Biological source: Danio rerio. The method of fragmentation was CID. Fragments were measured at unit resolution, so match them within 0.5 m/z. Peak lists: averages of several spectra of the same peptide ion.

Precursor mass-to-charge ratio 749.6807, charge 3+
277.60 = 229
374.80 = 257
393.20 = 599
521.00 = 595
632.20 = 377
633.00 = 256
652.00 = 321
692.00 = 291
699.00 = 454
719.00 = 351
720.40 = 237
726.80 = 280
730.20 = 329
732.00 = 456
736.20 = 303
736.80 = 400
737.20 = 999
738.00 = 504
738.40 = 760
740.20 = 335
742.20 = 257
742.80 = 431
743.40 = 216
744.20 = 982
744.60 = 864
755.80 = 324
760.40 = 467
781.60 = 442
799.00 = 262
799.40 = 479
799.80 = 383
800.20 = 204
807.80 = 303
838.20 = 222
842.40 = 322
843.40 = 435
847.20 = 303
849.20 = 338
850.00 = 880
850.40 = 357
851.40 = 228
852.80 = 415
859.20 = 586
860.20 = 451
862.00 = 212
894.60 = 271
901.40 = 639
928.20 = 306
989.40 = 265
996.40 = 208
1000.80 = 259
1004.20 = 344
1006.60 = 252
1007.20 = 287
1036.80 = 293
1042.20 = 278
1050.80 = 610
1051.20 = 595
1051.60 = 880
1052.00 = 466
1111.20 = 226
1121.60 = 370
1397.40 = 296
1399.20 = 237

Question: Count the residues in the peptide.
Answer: 18 residues long.

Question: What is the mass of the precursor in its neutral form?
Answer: In daltons, 2246.020, from (m/z − 1.00728) × 3.

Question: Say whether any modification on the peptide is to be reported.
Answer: None.

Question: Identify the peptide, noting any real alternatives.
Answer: IQENFQVFDFELSEQDMK [99%]

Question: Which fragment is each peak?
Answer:
y6+ 737.20
y12++ 744.20
y7+ 850.00
b17++ 1050.80
y3+ 393.20
y4+ 521.00
b7+ 859.20
b13++ 799.40
b6+ 760.40
b11++ 699.00
b5+ 632.20
b12++ 755.80
b15++ 928.20
b11+ 1397.40
b8-NH3+ 989.40
b6-H2O+ 742.20
b8+ 1006.60

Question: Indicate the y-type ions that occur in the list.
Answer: y3, y4, y6, y7 and y12.

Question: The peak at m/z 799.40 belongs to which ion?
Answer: The ion at m/z 799.40 is b13++, corresponding to the first 13 residues (IQENFQVFDFELS), charge 2+.

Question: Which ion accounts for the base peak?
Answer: Peak at m/z 737.20, assigned y6+: the last 6 residues (SEQDMK), charge 1+.

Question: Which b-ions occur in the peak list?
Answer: b5, b6, b7, b8, b11, b12, b13, b15 and b17.